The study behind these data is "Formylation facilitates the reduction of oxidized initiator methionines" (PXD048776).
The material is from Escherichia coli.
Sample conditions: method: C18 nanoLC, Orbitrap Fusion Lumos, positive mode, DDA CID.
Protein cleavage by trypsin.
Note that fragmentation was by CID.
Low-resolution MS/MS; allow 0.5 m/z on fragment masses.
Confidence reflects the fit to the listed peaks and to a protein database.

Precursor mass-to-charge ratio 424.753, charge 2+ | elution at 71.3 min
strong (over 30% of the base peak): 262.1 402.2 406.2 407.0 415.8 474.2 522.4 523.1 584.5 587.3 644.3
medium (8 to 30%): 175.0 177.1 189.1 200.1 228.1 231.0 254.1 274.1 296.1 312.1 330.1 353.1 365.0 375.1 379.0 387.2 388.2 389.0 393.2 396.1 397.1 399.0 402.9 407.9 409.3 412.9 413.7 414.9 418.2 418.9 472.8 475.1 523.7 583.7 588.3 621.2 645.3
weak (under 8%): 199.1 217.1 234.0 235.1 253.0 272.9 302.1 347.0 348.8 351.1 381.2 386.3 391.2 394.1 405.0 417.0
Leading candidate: LNFLVSR
Probability correct: 70%
Lower-ranked matches: none
Explained peaks:
y1 175.0
a2 200.1
b2 228.1
y2 262.1
b3 375.1
parent-H2O++ 415.8
y4 474.2
y4 isotope 475.1
b5 587.3
b5 isotope 588.3
y5 621.2